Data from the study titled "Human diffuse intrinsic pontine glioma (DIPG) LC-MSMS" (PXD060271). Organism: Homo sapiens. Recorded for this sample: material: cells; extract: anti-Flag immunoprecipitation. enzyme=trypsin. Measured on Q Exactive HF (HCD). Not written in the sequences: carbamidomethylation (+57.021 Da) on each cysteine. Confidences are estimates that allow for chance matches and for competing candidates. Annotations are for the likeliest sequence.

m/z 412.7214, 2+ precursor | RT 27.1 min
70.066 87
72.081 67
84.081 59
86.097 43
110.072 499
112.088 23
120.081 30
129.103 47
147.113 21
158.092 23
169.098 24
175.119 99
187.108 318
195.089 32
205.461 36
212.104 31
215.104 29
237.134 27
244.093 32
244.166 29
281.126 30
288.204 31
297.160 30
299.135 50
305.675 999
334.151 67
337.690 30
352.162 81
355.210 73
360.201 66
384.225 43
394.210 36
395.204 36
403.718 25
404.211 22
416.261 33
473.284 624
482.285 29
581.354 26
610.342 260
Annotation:
175.119,y1 +R
288.204,y2 +L
416.261,y3 +Q
473.284,y4 +G
610.342,y5 +H
305.675,y5^2
355.210,y6^2 +V
215.104,b2 +DV
352.162,b3 +H
158.092,y1-NH3
297.160,y5-NH3^2
334.151,b3-H2O
187.108,a2
403.718,p-H2O^2
404.211,p-NH3^2
195.089,internal-HG
237.134,internal-VH
72.081,Imm-V
86.097,Imm-L/I
110.072,Imm-H
112.088,Imm-R-NH3
First choice: DVHGQLR [99%]
Modifications: none
Calculated mass: 823.4300 Da
Mass error: -2.2 ppm
Matched intensity: 82%
Backbone bonds with an ion: 6 of 6
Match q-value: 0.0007
Protein match: Elongator complex protein 6 (ELP6, Q0PNE2)
Organism: Homo sapiens
Order not shown by the fragments: none